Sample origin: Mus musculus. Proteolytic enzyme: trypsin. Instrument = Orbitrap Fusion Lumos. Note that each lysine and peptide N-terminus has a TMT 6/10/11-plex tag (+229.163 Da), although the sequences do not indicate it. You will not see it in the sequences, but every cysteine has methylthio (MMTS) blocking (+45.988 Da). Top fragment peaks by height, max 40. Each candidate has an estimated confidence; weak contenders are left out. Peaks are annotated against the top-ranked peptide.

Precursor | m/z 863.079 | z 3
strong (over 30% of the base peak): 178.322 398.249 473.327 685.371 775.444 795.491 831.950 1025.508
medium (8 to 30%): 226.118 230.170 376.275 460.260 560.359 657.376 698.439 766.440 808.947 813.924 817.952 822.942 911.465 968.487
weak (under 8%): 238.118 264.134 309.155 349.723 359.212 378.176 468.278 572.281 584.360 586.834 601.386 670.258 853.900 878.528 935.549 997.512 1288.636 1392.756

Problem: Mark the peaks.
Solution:
376.275 y1+ +K
473.327 y2+ +P
601.386 y3+ +Q
698.439 y4+ +P
349.723 y4++
795.491 y5+ +P
398.249 y5++
359.212 b1+ +E
460.260 b2+ +T
685.371 b4+ +PQ
911.465 b6+ +PE
968.487 b7+ +G
1025.508 b8+ +G
584.360 y3-NH3+
878.528 y6-H3PO4+
935.549 y7-H3PO4+
468.278 y7-H3PO4++
1288.636 b11-H3PO4+
657.376 a4+
997.512 a8+
226.118 internal-PQ
309.155 internal-GGPP
230.170 tag ion

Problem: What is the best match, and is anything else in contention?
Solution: ETPQPEGGPPS[+79.9663]PAGT[+79.9663]PPQPK [99%]